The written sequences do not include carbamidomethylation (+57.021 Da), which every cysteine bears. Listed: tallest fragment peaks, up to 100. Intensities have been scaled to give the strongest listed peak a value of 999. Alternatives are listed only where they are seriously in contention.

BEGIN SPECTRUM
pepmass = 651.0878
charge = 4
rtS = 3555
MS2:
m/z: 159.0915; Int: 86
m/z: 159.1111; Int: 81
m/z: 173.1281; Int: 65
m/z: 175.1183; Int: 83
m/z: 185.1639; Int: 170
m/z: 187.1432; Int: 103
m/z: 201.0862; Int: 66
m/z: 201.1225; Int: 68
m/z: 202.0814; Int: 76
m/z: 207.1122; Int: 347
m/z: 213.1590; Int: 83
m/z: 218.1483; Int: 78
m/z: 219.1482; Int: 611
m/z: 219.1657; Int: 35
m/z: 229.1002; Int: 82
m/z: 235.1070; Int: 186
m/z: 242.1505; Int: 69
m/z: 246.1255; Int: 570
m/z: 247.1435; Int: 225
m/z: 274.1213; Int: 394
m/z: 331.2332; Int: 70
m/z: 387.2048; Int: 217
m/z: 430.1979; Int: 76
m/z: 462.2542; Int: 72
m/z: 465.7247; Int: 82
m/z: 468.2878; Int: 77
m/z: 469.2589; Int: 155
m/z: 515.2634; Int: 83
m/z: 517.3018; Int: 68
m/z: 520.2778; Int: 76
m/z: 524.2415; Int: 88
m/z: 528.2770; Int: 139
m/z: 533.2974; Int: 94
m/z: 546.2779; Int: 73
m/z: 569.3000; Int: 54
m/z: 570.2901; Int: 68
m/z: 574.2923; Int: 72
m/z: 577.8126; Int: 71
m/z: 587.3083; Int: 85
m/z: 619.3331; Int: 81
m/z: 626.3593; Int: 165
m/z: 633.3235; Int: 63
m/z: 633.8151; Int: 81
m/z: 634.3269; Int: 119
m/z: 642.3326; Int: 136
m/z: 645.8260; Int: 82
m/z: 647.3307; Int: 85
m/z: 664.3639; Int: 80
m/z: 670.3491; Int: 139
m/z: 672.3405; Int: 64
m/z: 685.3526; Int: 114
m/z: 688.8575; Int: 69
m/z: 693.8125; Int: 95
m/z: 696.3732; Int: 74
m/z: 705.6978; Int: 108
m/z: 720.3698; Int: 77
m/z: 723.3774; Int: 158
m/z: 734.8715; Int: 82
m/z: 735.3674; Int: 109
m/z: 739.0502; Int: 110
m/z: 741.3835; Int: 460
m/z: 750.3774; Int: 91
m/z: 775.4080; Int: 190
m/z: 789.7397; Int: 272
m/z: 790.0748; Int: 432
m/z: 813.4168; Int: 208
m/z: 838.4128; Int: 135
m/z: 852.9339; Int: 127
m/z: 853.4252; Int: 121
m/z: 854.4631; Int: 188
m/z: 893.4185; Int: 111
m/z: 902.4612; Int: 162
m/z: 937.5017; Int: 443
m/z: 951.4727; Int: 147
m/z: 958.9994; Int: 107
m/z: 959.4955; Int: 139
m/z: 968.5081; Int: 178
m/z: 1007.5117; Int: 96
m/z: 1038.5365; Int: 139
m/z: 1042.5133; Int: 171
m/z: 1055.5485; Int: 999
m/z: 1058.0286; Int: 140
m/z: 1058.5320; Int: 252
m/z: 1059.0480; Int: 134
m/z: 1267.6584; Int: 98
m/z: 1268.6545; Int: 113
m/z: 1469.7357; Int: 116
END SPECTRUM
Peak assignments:
* 331.2332 = y3 +ALK
* 517.3018 = y5 +GE
* 664.3639 = y6 +F
* 1042.5133 = y9 +YNT
* 1267.6584 = y11 +PK
* 634.3269 = y11^2
* 852.9339 = y14^2 +HWN
* 902.4612 = y15^2 +V
* 958.9994 = y16^2 +L
* 685.3526 = y17^3 +H
* 789.7397 = y20^3 +AEL
* 813.4168 = y21^3 +A
* 235.1070 = b2 +YA
* 647.3307 = y6-NH3
* 853.4252 = b14-NH3^2
* 207.1122 = a2
* 159.0915 = Imm-W
* 790.0748 = y20^3 iso1
* 959.4955 = y16^2 iso1
* 1268.6545 = y11 iso1
Leading candidate: YAAELHLVHWNPKYNTFGEALK
Estimated confidence: highly likely
Calculated monoisotopic mass: 2600.3176 Da
Explained intensity: 24%
Backbone bonds with an ion: 11 of 21
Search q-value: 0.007
From protein: Carbonic anhydrase 3 (Ca3, P16015)
Position in protein: 114-135
Protein's organism: Mus musculus
Order not fixed by the main ion series: A3-L5, H9-N11, P12-K13, Y14-T16, G18-E19, A20-K22

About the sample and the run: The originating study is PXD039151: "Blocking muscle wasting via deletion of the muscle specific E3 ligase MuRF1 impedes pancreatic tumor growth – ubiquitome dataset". Organism(s): Mus musculus. The sample: material: tibialis anterior muscle (pooled); extract: diGly (K-ε-GG) ubiquitin remnant peptide enrichment. Digested with trypsin. Acquisition: HCD on Orbitrap Fusion Lumos.